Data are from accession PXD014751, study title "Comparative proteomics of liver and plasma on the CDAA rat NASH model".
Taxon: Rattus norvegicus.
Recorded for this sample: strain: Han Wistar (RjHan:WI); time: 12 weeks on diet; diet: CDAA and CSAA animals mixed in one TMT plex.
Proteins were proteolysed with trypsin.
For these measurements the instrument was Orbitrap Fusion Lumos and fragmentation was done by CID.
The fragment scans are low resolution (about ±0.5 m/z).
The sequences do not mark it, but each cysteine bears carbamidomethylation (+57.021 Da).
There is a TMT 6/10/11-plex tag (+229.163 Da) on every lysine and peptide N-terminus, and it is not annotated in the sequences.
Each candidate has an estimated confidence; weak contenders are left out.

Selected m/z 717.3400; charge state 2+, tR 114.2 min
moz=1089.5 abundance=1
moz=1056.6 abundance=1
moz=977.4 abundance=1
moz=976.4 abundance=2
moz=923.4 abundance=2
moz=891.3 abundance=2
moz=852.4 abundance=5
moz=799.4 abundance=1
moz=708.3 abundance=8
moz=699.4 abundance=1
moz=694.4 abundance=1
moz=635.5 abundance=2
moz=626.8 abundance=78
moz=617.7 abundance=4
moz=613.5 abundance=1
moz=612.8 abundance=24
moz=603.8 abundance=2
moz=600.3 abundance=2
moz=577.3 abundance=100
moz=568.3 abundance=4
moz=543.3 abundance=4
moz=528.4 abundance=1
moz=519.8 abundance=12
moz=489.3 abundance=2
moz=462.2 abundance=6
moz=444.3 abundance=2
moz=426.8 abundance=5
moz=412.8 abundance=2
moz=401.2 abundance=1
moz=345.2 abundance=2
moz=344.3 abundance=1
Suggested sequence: DVVGDHADDVY
Confidence: 0.99
Molecular formula: C59[13C]4H93N14[15N]O23
Calculated mass: 1432.6673 Da
Precursor mass error: -1.3 ppm
Bond coverage: 7 of 10
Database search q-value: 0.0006
Peptide ends: one end was not made by the enzyme
Residues the ladder does not order: D1-V2, G4-H6
Explained peaks: 577.3 is b9 2+; 626.8 is b10 2+; 519.8 is b8 2+; 708.3 is precursor-H2O 2+; 462.2 is b7 2+; 426.8 is b6 2+; 852.4 is b6; 568.3 is b9-H2O 2+; 543.3 is b3; 444.3 is b2; 923.4 is b7